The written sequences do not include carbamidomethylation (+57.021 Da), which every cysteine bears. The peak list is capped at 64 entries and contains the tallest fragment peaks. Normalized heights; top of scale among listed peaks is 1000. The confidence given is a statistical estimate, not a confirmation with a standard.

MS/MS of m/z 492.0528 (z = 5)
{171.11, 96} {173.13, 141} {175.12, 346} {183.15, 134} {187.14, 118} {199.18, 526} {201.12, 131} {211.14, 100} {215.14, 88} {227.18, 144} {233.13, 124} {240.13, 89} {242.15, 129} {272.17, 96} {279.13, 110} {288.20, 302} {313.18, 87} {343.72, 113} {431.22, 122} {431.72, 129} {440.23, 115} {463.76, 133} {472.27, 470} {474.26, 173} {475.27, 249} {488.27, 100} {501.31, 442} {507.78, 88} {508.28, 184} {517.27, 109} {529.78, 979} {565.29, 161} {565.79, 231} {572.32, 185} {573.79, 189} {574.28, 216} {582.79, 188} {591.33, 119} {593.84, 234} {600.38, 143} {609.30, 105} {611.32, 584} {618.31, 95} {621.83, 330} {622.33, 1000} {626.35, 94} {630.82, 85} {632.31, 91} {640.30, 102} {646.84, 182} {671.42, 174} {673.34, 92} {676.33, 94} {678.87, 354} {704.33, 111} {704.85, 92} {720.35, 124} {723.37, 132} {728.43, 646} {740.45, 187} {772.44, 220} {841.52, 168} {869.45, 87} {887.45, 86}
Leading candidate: QKQASHAQLGDAYDQEIRELR, probability 0.90
Molecular formula: C103H166N34O36
Calculated mass: 2455.2204 Da
Error: +2.9 ppm
Backbone bonds with an ion: 8 of 20
Residues whose order the peaks leave open: Q1-Q8, L9-D11, Q15-E16, I17-E19
Peak labels: y8++ (529.78), y9++ (611.32), y7++ (472.27), y1 (175.12), y2 (288.20), b11-NH3++ (574.28), b11-H2O++ (573.79), b11++ (582.79), y10++ (646.84), y7-NH3++ (463.76), b8-NH3++ (431.72), b8-H2O++ (431.22), b8++ (440.23), y5++ (343.72), b12-H2O++ (609.30), b12++ (618.31), b2-NH3 (240.13)

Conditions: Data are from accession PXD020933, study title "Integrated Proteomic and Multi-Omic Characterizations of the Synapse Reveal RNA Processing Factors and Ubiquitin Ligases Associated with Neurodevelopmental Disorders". The study's record names Homo sapiens and Mus musculus. Conditions of this sample: strain: hiPSC-derived induced neurons; material: induced neurons; time: 3 weeks; extract: postsynaptic density fraction. The sample was digested using trypsin. The mass spectrometer used was Q Exactive, with HCD as the fragmentation method.